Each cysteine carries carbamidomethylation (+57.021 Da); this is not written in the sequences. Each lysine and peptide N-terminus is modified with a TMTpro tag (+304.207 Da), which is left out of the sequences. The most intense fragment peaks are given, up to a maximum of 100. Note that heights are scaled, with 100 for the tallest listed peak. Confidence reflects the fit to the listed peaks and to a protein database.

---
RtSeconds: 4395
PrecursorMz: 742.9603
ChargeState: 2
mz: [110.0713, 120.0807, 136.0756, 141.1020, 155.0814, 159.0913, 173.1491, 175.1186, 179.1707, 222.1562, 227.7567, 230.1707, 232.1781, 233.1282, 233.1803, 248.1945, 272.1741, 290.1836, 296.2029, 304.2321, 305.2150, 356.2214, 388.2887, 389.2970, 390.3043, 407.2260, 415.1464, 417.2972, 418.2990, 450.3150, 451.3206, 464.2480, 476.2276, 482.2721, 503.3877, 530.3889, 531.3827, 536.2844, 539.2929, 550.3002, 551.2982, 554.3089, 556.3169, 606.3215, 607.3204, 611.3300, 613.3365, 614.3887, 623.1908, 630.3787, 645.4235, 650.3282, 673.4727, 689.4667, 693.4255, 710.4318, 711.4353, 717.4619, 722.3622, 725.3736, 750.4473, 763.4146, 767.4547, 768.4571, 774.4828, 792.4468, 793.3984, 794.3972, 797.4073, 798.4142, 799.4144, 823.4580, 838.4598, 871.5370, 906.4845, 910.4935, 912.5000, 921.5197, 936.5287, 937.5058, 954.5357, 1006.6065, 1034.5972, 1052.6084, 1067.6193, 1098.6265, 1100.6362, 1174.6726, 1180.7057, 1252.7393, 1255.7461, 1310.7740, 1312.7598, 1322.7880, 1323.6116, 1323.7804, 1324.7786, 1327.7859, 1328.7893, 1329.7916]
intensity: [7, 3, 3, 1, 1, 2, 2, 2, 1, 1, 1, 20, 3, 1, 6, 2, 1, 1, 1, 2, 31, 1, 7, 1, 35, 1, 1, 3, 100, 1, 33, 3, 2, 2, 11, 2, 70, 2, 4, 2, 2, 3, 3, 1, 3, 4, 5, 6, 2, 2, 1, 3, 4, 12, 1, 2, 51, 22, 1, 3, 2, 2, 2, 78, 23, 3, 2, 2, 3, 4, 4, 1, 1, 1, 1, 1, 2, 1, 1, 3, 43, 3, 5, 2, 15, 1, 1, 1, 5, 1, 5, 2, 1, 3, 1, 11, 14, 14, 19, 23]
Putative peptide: LIWGPYK (almost certain, 99%)
PTMs: only the fixed ones
Chemical formula: C61[13C]14H115N11[15N]4O15
Calculated mass: 1483.9048 Da
Mass error: +0.8 ppm
Matched intensity: 68%
Backbone bonds with an ion: 6 of 6
From protein: Protein transport protein Sec31A (SEC31A, O94979)
Residues: 72-78
Species: Homo sapiens
What each peak is:
imm. Y	136.0756
int. GP	155.0814
imm. W	159.0913
intact tag	305.2150
a1	390.3043
b1	418.2990
y1	451.3206
a2	503.3877
b2	531.3827
y2	614.3887
a3	689.4667
y3-18	693.4255
y3	711.4353
b3	717.4619
y4-18	750.4473
y4	768.4571
b4	774.4828
b5	871.5370
y5-17	937.5058
y5	954.5357
a6	1006.6065
b6	1034.5972
y6	1067.6193

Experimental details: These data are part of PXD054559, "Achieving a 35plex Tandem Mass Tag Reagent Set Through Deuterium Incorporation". Source organism: Homo sapiens. Sample details: material: cells. Digestion of the proteins employed trypsin. Fragmentation method: HCD.